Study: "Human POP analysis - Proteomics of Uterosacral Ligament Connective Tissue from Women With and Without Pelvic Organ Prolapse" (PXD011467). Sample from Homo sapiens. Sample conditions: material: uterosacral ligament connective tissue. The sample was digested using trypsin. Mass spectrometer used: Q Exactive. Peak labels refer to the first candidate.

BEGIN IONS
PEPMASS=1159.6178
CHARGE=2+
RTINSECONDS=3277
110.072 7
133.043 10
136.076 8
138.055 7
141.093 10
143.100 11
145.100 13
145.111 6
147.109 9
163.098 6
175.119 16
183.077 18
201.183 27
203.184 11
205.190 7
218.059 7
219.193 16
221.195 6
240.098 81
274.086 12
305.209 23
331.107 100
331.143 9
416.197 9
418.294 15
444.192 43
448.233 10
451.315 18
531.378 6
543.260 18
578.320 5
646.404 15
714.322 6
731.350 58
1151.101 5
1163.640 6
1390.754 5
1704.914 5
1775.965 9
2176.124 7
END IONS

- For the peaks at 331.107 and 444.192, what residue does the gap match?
  The spacing comes out at 113.085. That corresponds to leucine or isoleucine (L/I), residue mass 113.084.

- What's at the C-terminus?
  R, arginine.

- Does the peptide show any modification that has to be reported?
  Yes, specifically acetylation on the N-terminus, carbamidomethylation on C2, an iTRAQ 8-plex tag on K12 and carbamidomethylation on C16.

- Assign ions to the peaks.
  imm. C(cam) 133.04, y1 175.12, internal-C(cam)G 218.06, b2 274.09, b3 331.11, internal-C(cam)GL 331.14, a4 416.20, b4 444.19, y3 448.23, b5 543.26, y6-NH3 714.32, y6 731.35, parent-NH3^2 1151.10, y7 1163.64, y12 1704.91, y13 1775.97

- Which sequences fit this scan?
  (ac)-AC(cam)GLVASNLNLK(itraq8)PGEC(cam)LR - high